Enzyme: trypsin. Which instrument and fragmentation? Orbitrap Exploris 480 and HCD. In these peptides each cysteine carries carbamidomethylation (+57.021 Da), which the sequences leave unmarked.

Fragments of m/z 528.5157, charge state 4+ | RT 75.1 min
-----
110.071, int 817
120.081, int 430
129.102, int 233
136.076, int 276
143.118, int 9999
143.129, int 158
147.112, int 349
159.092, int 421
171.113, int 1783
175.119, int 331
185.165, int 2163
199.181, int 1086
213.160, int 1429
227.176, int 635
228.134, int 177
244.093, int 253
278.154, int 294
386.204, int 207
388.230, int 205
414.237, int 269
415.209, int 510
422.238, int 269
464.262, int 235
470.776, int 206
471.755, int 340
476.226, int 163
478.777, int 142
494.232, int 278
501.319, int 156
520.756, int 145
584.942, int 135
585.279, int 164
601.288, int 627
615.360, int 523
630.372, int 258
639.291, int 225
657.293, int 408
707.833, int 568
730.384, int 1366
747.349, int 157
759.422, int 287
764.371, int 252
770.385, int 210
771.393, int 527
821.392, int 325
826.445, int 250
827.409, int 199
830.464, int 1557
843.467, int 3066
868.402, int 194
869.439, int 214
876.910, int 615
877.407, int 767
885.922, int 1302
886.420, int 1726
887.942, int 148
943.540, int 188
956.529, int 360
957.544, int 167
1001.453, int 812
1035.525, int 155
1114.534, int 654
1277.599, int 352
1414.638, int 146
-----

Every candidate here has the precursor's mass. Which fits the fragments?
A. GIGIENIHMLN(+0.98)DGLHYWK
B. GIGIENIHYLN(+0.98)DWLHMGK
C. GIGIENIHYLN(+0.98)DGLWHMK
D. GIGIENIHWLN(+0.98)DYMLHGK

C - GIGIENIHYLN(+0.98)DGLWHMK.

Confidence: 99%
Fragment assignments: 143.118 [a2] | 171.113 [b2] | 886.420 [y7] | 885.922 [y14^2] | 110.071 [immonium H] | 1001.453 [y8] | 877.407 [y14-NH3^2] | 1114.534 [y9] | 601.288 [y4] | 876.910 [y14-H2O^2] | 707.833 [y11^2] | 771.393 [y6] | 415.209 [y3] | 159.092 [immonium W] | 1277.599 [y10] | 147.112 [y1] | 821.392 [y13^2] | 278.154 [y2] | 494.232 [internal ENIH] | 136.076 [immonium Y] | 244.093 [internal EN] | 764.371 [y12^2] | 129.102 [y1-H2O] | 639.291 [y10^2] | 386.204 [y6^2] | 868.402 [y7-H2O] | 228.134 [b3] | 1414.638 [y11]